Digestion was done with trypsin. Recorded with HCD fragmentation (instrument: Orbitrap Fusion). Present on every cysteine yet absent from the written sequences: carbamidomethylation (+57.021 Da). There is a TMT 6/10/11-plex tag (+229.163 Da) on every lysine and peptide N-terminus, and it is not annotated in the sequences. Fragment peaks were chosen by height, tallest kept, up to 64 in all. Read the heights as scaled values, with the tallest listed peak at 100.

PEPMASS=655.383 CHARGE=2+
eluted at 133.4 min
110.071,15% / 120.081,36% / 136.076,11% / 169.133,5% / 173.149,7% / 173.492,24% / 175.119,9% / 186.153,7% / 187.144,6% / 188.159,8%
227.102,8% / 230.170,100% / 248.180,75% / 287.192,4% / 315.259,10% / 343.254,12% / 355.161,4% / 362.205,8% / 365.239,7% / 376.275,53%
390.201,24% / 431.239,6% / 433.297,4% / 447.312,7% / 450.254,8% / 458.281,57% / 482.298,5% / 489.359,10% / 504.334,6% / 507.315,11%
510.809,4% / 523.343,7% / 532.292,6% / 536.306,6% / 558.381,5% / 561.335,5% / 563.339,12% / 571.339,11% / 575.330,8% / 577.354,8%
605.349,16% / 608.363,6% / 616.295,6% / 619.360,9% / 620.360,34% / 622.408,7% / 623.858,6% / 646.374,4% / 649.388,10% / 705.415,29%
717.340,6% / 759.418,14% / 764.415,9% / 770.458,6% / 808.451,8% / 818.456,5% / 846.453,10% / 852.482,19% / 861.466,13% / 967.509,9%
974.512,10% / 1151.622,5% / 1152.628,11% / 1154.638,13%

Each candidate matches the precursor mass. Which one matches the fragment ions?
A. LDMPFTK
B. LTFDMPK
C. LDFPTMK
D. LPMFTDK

The answer is C, LDFPTMK.

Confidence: 99%
Peak labels:
- 120.081: Imm-F
- 230.170: cleaved tag
- 315.259: a1
- 343.254: b1
- 376.275: y1
- 458.281: b2
- 507.315: y2
- 577.354: a3
- 605.349: b3
- 608.363: y3
- 646.374: precursor-H2O^2
- 705.415: y4
- 852.482: y5
- 967.509: y6